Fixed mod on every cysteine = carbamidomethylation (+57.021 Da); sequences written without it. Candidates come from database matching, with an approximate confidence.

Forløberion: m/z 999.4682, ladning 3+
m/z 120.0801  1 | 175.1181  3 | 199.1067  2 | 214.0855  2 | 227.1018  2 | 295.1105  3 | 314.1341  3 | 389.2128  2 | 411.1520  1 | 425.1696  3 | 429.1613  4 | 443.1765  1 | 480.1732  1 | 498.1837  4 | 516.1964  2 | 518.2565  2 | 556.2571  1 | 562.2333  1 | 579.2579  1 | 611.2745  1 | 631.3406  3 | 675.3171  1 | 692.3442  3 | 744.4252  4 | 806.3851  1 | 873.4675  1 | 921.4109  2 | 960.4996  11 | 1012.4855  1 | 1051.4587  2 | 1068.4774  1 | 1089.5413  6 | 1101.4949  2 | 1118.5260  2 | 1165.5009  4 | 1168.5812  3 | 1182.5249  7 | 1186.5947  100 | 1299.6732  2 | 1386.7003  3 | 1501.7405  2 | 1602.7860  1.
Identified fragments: 175.1181 = y1 | 389.2128 = y3 | 518.2565 = y4 | 631.3406 = y5 | 744.4252 = y6 | 873.4675 = y7 | 960.4996 = y8 | 1089.5413 = y9 | 1186.5947 = y10 | 1299.6732 = y11 | 1386.7003 = y12 | 1501.7405 = y13 | 1602.7860 = y14 | 295.1105 = b2 | 579.2579 = b5 | 692.3442 = b6 | 806.3851 = b7 | 921.4109 = b8 | 1068.4774 = b9 | 1182.5249 = b10 | 1168.5812 = y10-H2O | 562.2333 = b5-NH3 | 675.3171 = b6-NH3 | 1051.4587 = b9-NH3 | 1118.5260 = b10-CH4SO | 1165.5009 = b10-NH3 | 199.1067 = internal PE-CO | 227.1018 = internal PE | 314.1341 = internal PDT | 429.1613 = internal PDTD | 443.1765 = internal PESE | 516.1964 = internal PDTDS | 556.2571 = internal PESEL | 120.0801 = immonium F
Ranked matches:
#1 FM[+15.9949]LGNINDFNPDTDSIPESELLEVDR (prob. 99%)
Modifications: oxidation on M2 | Elemental formula: C129H198N32O48S | Theoretical neutral mass: 2995.3757 Da | Precursor mass error: +2.4 ppm | Backbone bonds with an ion: 20 of 25 | Observed mass: 2995.383 Da | Order taken from the database: F1-M2, L3-N5, P11-D12, V24-D25

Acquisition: The sample material stems from Staphylococcus aureus. Proteins were cut into peptides with trypsin. The peptides were measured on Orbitrap Fusion Lumos.